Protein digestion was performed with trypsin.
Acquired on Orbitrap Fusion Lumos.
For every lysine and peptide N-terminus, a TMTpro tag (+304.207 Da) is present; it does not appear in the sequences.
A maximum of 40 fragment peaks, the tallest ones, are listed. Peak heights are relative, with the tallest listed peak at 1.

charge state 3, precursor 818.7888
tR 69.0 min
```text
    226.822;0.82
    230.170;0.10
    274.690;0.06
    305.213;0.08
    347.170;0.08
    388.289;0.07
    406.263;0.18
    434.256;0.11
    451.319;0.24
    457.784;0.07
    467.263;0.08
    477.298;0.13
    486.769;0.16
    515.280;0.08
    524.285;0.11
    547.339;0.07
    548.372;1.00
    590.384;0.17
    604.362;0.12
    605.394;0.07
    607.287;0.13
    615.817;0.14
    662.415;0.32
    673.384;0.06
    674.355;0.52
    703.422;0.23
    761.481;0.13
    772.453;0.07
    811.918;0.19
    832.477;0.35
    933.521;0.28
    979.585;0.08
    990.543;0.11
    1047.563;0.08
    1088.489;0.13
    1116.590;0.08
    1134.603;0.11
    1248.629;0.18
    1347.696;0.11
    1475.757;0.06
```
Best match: EIGVETGGSNVQFAVNPK 99%
Modified residues: only the fixed ones
Molecular formula: C96[13C]14H178N24[15N]4O34
Calculated monoisotopic mass: 2453.3411 Da
Precursor error: +1.4 ppm
Explained intensity: 57%
Backbone bonds with an ion: 16 of 17
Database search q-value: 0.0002
Precursor neutral mass: 2453.345 Da
Residues the ladder does not order: F13-A14
Fragment assignments: {"y2^2+": 274.690, "tag ion": 305.213, "int(QFA)": 347.170, "a1": 406.263, "b1": 434.256, "y1": 451.319, "b2": 547.339, "y2": 548.372, "b3": 604.362, "y3": 662.415, "b4": 703.422, "y4": 761.481, "b5": 832.477, "b6": 933.521, "y6": 979.585, "b7": 990.543, "b8": 1047.563, "b9-H2O": 1116.590, "b9": 1134.603, "b10": 1248.629, "b11": 1347.696, "b12": 1475.757}